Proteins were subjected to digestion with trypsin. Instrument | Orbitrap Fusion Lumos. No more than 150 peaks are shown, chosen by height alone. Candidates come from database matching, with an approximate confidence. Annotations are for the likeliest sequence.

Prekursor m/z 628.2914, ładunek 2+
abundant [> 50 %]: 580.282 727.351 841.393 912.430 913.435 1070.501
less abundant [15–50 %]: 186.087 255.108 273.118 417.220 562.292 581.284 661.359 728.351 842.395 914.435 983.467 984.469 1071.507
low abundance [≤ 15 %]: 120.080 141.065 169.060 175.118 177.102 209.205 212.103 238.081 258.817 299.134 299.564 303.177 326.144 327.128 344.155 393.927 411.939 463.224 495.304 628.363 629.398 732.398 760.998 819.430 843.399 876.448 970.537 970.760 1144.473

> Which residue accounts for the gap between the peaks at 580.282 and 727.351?
The residue matching the gap of 147.069 is phenylalanine (F), residue mass 147.068.

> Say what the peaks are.
120.08  imm F
169.06  b(2)-NH3
175.12  y(1)
186.09  b(2)
255.11  b(3)-H2O
273.12  b(3)
303.18  y(2)
326.14  b(4)-H2O
327.13  b(4)-NH3
344.16  b(4)
417.22  y(3)
580.28  y(4)
581.28  y(4) isotope
727.35  y(5)
728.35  y(5) isotope
841.39  y(6)
842.40  y(6) isotope
843.40  y(6) 2nd isotope
912.43  y(7)
913.44  y(7) isotope
914.44  y(7) 2nd isotope
983.47  y(8)
984.47  y(8) isotope
1070.50  y(9)
1071.51  y(9) isotope

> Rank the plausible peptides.
ANSAANFYNQR (firm)

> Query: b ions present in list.
b2, b3 and b4.

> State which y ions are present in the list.
y1, y2, y3, y4, y5, y6, y7, y8 and y9.

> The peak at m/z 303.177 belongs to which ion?
m/z 303.177 is y(2): the last 2 residues (QR), charge 1+.

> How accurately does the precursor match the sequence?
Error -4.7 ppm vs. calculated m/z 628.2944.